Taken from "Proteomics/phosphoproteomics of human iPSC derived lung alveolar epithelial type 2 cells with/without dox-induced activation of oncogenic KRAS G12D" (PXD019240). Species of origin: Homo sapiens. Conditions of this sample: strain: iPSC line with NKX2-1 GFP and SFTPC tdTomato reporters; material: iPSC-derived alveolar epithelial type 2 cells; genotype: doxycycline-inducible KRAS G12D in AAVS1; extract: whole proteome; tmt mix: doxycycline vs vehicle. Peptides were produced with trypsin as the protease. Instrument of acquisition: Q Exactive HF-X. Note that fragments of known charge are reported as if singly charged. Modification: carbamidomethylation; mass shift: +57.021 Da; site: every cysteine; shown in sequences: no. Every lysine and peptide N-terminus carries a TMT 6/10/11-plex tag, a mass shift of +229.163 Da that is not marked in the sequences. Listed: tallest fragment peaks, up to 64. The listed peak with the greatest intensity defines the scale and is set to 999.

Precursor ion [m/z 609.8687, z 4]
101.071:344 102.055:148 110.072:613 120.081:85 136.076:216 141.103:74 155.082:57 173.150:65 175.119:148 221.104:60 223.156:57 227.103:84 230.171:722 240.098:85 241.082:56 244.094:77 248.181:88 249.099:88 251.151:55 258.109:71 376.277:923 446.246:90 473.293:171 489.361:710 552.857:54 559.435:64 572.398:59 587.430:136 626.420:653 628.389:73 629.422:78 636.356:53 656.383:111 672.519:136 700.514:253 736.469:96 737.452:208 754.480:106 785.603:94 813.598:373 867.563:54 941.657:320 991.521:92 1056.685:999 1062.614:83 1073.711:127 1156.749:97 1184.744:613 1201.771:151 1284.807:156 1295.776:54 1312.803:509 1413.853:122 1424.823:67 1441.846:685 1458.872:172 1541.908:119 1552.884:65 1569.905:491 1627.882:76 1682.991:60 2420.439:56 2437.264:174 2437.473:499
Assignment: KLIQDQQEQIQHLK
P(correct): 99%
Monoisotopic mass: 2435.4469 Da
Mass error: -0.5 ppm
Species: Homo sapiens
Observed mass: 2435.446 Da
Peak annotations:
| m/z | ion |
|---|---|
| 101.071 | immonium Q |
| 102.055 | immonium E |
| 110.072 | immonium H |
| 223.156 | internal HL-CO |
| 230.171 | cleaved tag |
| 240.098 | internal QE-H2O |
| 244.094 | internal QD |
| 251.151 | internal HL |
| 258.109 | internal QE |
| 376.277 | y1 |
| 489.361 | y2 |
| 559.435 | a1 |
| 587.430 | b1 |
| 626.420 | y3 |
| 672.519 | a2 |
| 700.514 | b2 |
| 736.469 | y4-H2O |
| 737.452 | y4-NH3 |
| 754.480 | y4 |
| 785.603 | a3 |
| 813.598 | b3 |
| 867.563 | y5 |
| 941.657 | b4 |
| 1056.685 | b5 |
| 1156.749 | a6 |
| 1184.744 | b6 |
| 1284.807 | a7 |
| 1295.776 | b7-NH3 |
| 1312.803 | b7 |
| 1413.853 | a8 |
| 1424.823 | b8-NH3 |
| 1441.846 | b8 |
| 1541.908 | a9 |
| 1552.884 | b9-NH3 |
| 1569.905 | b9 |
| 1682.991 | b10 |